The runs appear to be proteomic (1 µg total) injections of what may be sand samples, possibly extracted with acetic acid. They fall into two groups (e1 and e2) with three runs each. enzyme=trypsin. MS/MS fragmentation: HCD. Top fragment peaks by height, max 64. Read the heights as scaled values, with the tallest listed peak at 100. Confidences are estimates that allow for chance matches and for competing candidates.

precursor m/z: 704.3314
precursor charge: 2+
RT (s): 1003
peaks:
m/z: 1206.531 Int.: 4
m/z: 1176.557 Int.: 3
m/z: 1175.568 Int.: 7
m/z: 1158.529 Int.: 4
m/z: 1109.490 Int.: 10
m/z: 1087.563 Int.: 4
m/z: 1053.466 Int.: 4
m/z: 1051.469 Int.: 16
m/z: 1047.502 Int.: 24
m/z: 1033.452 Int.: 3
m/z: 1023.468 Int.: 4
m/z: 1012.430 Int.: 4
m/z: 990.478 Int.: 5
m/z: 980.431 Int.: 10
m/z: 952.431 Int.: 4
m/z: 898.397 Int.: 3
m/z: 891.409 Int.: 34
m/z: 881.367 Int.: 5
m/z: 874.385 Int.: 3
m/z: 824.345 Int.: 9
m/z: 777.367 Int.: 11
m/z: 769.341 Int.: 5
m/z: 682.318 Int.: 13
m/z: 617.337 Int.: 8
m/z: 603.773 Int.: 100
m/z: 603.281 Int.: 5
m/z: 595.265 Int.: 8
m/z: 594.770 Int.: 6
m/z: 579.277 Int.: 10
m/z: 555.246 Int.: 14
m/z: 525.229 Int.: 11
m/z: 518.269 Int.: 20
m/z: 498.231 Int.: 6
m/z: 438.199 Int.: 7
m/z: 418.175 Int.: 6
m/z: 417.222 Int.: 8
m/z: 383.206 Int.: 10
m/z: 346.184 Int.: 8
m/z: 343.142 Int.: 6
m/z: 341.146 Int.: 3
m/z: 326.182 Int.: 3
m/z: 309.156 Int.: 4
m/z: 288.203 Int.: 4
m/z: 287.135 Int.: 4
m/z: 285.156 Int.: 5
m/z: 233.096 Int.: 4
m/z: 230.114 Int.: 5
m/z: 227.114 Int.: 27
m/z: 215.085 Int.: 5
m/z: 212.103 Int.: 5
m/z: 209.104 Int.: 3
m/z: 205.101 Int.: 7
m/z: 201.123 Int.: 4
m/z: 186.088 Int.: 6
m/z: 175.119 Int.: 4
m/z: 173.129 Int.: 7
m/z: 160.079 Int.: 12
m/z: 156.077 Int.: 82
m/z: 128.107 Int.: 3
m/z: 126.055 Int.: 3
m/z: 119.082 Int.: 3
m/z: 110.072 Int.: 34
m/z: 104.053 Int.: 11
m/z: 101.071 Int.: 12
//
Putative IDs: {"MTQGVNC(cam)VTAGNR": 0.99}
Elemental formula: C54H94N20O20S2; Calculated monoisotopic mass: 1406.6395 Da; Mass error: +6.2 ppm; Explained intensity: 32%; Cleavages seen: 10 of 12; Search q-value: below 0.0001
Annotated peaks: 101.071 -> immonium Q | 104.053 -> immonium M | 175.119 -> y1 | 205.101 -> a2 | 212.103 -> internal TAG-H2O | 215.085 -> b2-H2O | 230.114 -> internal TAG | 233.096 -> b2 | 285.156 -> internal QGV | 287.135 -> internal TQG | 343.142 -> b3-H2O | 346.184 -> y3 | 417.222 -> y4 | 418.175 -> b4 | 518.269 -> y5 | 579.277 -> y11-H2O++ | 617.337 -> y6 | 777.367 -> y7 | 874.385 -> y8-NH3 | 891.409 -> y8 | 990.478 -> y9 | 1047.502 -> y10 | 1158.529 -> y11-NH3 | 1175.568 -> y11